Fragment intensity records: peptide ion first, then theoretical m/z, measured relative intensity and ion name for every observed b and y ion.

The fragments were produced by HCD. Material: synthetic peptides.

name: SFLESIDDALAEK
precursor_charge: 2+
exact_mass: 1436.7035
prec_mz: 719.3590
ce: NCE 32
147.113: 8 "y1"
235.108: 100 "b2"
276.155: 8 "y2"
347.193: 21 "y3"
348.192: 24 "b3"
460.277: 13 "y4"
477.234: 6 "b4"
531.314: 16 "y5"
564.266: 2 "b5"
646.341: 14 "y6"
761.368: 37 "y7"
874.452: 20 "y8"
961.484: 73 "y9"
1090.526: 46 "y10"
1091.526: 20 "b10"
1203.610: 25 "y11"

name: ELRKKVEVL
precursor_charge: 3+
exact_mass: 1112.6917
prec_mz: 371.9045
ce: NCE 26
132.102: 51 "y1"
231.170: 3 "y2"
328.216: 2 "b5 2+"
377.750: 7 "b6 2+"
399.235: 2 "b3"
442.272: 26 "b7 2+"
491.806: 100 "b8 2+"
527.330: 2 "b4"
655.425: 3 "b5"
754.493: 5 "b6"
883.536: 4 "b7"

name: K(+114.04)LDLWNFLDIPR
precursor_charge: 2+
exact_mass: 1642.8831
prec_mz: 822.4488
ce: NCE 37
175.119: 22 "y1"
272.172: 55 "y2"
356.229: 11 "b2"
385.256: 70 "y3"
471.256: 22 "b3"
500.283: 13 "y4"
613.367: 13 "y5"
760.435: 26 "y6"
874.478: 65 "y7"
1060.557: 84 "y8"
1173.641: 44 "y9"
1288.668: 100 "y10"
1401.753: 27 "y11"

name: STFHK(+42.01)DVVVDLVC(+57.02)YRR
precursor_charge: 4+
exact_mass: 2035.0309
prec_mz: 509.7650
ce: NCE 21
189.087: 5 "b2"
360.859: 7 "y8 3+"
377.195: 3 "y5 2+"
379.677: 8 "b6 2+"
393.882: 5 "y9 3+"
429.211: 13 "b7 2+"
433.737: 12 "y6 2+"
465.247: 2 "y11 3+"
478.745: 8 "b8 2+"
491.250: 39 "y7 2+"
528.280: 2 "b9 2+"
540.785: 100 "y8 2+"
567.635: 2 "y13 3+"
590.319: 48 "y9 2+"
616.658: 46 "y14 3+"
639.853: 5 "y10 2+"
650.340: 7 "y15 3+"
697.366: 2 "y11 2+"
758.347: 10 "b6"
782.419: 2 "y12 2+"
857.415: 27 "b7"
956.484: 9 "b8"

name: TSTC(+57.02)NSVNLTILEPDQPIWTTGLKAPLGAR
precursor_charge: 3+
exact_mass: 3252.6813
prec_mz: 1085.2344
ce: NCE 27
175.119: 15 "y1"
303.178: 3 "y3"
450.165: 4 "b4"
513.314: 22 "y5"
584.352: 15 "y6"
635.867: 9 "y12 2+"
651.240: 7 "b6"
712.446: 6 "y7"
740.935: 31 "y14 2+"
750.309: 6 "b7"
804.965: 12 "y15 2+"
864.352: 10 "b8"
882.552: 9 "y9"
911.005: 100 "y17 2+"
975.526: 34 "y18 2+"
977.436: 15 "b9"
983.600: 4 "y10"
1032.068: 66 "y19 2+"
1084.647: 15 "y11"
1088.610: 34 "y20 2+"
1139.134: 45 "y21 2+"
1191.567: 6 "b11"
1195.676: 12 "y22 2+"
1252.697: 27 "y23 2+"
1270.727: 6 "y12"
1302.231: 7 "y24 2+"
1433.694: 4 "b13"
1480.863: 16 "y14"
1608.922: 9 "y15"
1821.002: 7 "y17"

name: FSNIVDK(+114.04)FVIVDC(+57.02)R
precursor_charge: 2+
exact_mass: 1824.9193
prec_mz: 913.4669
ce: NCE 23
335.150: 60 "y2"
349.151: 32 "b3"
450.177: 82 "y3"
462.235: 48 "b4"
549.245: 87 "y4"
561.303: 30 "b5"
662.329: 100 "y5"
739.395: 17 "y11 2+"
761.397: 43 "y6"
796.417: 29 "y12 2+"
839.933: 14 "y13 2+"
908.466: 47 "y7"
918.468: 28 "b7"
1065.536: 21 "b8"
1150.604: 23 "y8"
1164.605: 59 "b9"
1265.631: 95 "y9"
1277.689: 45 "b10"
1364.699: 62 "y10"
1376.757: 48 "b11"
1491.784: 17 "b12"

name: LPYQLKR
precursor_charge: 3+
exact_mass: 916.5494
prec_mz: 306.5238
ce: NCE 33
175.119: 77 "y1"
303.214: 20 "y2"
354.214: 14 "y5 2+"
402.740: 6 "y6 2+"
416.298: 45 "y3"
544.357: 82 "y4"
707.420: 100 "y5"

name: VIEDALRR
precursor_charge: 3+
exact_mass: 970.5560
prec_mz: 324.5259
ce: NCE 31
175.119: 40 "y1"
213.160: 3 "b2"
222.656: 3 "y3 2+"
258.174: 92 "y4 2+"
315.688: 38 "y5 2+"
331.220: 3 "y2"
380.209: 100 "y6 2+"
436.751: 89 "y7 2+"
515.341: 5 "y4"
630.368: 7 "y5"
759.411: 5 "y6"

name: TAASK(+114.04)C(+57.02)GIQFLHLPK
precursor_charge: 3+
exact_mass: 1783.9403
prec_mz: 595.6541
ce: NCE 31
147.113: 16 "y1"
173.092: 96 "b2"
244.129: 15 "b3"
244.166: 74 "y2"
304.200: 3 "y5 2+"
357.250: 22 "y3"
377.734: 2 "y6 2+"
441.763: 6 "y7 2+"
494.309: 19 "y4"
498.305: 4 "y8 2+"
526.816: 4 "y9 2+"
573.299: 6 "b5"
606.832: 14 "y10 2+"
607.393: 10 "y5"
714.856: 8 "b12 2+"
727.900: 23 "y11 2+"
754.461: 30 "y6"
771.417: 45 "y12 2+"
790.351: 6 "b7"
806.935: 100 "y13 2+"
842.454: 15 "y14 2+"
882.520: 31 "y7"
903.435: 5 "b8"
995.604: 5 "y8"
1052.625: 16 "y9"
1212.656: 17 "y10"